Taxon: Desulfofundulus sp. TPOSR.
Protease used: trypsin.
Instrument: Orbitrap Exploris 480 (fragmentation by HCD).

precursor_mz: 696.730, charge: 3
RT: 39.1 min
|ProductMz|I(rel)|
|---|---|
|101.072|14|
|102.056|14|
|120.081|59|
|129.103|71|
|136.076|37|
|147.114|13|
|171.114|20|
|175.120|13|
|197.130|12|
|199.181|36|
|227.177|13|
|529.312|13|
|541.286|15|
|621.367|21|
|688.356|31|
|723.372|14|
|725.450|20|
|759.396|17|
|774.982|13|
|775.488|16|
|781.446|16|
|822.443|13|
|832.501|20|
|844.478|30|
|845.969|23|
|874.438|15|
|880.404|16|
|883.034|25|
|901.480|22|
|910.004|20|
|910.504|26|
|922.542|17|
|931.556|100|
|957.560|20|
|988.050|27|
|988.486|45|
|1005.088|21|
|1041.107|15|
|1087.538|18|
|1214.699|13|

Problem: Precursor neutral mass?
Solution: Subtract 1.00728 from the m/z and multiply the result by 3: 2087.168 Da.

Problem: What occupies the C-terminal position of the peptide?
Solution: Lysine, symbol K.

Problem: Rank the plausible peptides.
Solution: LGVQEYAIEKLGVEAVELK
Estimated confidence: 99%
Close rivals: n/a

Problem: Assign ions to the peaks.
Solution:
y1 +K 147.11
y8 844.48
y9 +L 957.56
y11 +EK 1214.70
y14 2+ +YAI 781.45
y15 2+ +E 845.97
y16 2+ +Q 910.00
y18 2+ +GV 988.05
b2 +LG 171.11
y1-H2O 129.10
y16-NH3 2+ 901.48
imm Q 101.07
imm E 102.06
imm Y 136.08
y16 2+ 13C 910.50

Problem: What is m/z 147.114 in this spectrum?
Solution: The signal at m/z 147.114 corresponds to y1, namely the last residue (K), charge 1+.

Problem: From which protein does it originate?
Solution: Glutamate synthase domain-containing protein 2 (SAMN02745219_02632, A0A1M6JKA8, Desulfofundulus thermosubterraneus), residues 202 to 220.

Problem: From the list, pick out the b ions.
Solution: b2.

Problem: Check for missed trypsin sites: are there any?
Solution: 1 skipped, after K10.